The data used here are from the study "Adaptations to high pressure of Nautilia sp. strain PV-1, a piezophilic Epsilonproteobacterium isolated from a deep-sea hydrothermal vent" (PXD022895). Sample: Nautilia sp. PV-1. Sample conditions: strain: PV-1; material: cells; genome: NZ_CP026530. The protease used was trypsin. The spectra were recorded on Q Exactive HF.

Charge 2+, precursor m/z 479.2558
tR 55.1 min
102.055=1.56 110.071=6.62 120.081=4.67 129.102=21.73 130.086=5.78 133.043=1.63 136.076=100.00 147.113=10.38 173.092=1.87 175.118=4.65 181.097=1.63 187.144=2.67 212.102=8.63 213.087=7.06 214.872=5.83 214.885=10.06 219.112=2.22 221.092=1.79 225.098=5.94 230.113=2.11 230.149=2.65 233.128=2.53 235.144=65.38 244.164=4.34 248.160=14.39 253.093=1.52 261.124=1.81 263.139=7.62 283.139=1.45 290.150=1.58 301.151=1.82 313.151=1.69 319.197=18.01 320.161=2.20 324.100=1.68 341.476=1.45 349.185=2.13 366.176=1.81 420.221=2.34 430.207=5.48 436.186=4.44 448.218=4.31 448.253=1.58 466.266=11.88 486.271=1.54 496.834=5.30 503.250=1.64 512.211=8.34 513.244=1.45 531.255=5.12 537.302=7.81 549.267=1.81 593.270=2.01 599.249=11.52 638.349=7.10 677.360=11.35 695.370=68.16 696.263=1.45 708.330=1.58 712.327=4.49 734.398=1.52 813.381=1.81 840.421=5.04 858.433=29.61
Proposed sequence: VYGTAFATK, probability 0.99
Mods: none | Calculated mass: 956.4967 Da | Share of listed intensity explained: 75% | Order taken from the database: none
Ions assigned:
120.081 → Imm-F
129.102 → y(1)-H2O
130.086 → y(1)-NH3
136.076 → Imm-Y
147.113 → y(1)
173.092 → int(TA)
212.102 → int(GTA-H2O)
219.112 → int(AF)
221.092 → int(YG)
230.113 → int(GTA)
230.149 → y(2)-H2O
235.144 → a(2)
248.160 → y(2)
263.139 → b(2)
290.150 → int(AFA)
319.197 → y(3)
320.161 → b(3)
448.253 → y(4)-H2O
466.266 → y(4)
537.302 → y(5)
638.349 → y(6)
677.360 → y(7)-H2O
695.370 → y(7)
840.421 → y(8)-H2O
858.433 → y(8)